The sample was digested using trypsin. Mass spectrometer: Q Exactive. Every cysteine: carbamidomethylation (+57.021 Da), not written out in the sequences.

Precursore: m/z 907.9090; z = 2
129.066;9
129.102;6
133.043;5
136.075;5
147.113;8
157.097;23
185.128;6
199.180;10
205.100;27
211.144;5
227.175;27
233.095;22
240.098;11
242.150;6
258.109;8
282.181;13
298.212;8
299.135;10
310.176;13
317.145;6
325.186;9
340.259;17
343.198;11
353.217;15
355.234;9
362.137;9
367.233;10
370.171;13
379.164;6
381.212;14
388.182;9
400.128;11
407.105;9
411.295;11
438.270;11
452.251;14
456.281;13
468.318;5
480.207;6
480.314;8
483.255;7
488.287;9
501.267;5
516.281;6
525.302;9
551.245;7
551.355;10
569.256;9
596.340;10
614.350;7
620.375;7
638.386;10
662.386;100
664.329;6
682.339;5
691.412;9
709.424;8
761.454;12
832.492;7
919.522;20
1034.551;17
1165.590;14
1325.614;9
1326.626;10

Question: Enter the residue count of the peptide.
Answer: Number of residues: 16.

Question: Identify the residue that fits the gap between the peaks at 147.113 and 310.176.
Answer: The residue matching the gap of 163.063 is tyrosine (Y), residue mass 163.063.

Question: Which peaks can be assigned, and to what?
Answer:
- y1 +K, 147.113
- y2 +Y, 310.176
- y3 +A, 381.212
- y4 +A, 452.251
- y6 +PL, 662.386
- y7 +V, 761.454
- y8 +A, 832.492
- y9 +S, 919.522
- y10 +D, 1034.551
- y11 +M, 1165.590
- y12 +C, 1325.614
- b2 +TM, 233.095
- b3 +E, 362.137
- y1-H2O, 129.102
- a2, 205.100
- int. PLA, 282.181
- int. PLAA, 353.217
- int. CMD, 407.105
- int. PLAAY, 516.281
- Imm-C(cam), 133.043
- Imm-Y, 136.075
- y12 isotope, 1326.626

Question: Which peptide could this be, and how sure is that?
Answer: TMEQCMDSAVPLAAYK
Confidence in the match: very high

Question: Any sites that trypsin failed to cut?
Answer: No, none.

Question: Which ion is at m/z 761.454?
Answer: Peak m/z 761.454 -> y7: the last 7 residues (VPLAAYK), charge 1+.